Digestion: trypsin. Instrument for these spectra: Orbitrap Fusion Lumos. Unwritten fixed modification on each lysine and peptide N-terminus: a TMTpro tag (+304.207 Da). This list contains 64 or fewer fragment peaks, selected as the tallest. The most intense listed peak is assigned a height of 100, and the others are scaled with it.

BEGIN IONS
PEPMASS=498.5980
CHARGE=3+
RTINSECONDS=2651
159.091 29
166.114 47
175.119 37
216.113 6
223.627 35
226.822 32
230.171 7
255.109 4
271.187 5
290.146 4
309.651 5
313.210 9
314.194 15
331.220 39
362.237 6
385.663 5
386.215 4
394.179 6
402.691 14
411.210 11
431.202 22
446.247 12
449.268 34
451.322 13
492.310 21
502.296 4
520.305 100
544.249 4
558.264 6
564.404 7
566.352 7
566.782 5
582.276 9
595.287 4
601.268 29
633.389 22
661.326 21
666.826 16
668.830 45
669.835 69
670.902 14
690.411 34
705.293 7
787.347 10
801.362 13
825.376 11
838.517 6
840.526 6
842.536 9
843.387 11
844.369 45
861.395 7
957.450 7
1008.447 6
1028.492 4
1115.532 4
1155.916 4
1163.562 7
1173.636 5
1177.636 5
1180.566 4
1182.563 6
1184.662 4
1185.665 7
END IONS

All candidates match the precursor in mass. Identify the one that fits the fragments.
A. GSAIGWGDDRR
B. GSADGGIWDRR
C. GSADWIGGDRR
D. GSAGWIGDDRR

Option A, GSAIGWGDDRR. Matched b and y ions stand at 16 for A, 10 for B, 10 for C and 11 for D.

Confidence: firm
Ions assigned: b3 at 520.305; y2^2+ at 166.114; y7-17 at 844.369; y2 at 331.220; y1 at 175.119; y3^2+ at 223.627; b2 at 449.268; b5 at 690.411; y5-17 at 601.268; W immonium at 159.091; b4 at 633.389; y7^2+ at 431.202; a3 at 492.310; y2-17 at 314.194; y6^2+ at 402.691; y3 at 446.247; y7-18 at 843.387; y6-17 at 787.347; y2-18 at 313.210; b9 at 1163.562; y8-17 at 957.450; y7 at 861.395; y10-17^2+ at 558.264; y6-17^2+ at 394.179; b1 at 362.237; y10^2+ at 566.782; y5^2+ at 309.651; y9-17 at 1028.492; b3-18 at 502.296; y10-17 at 1115.532; y4-17 at 544.249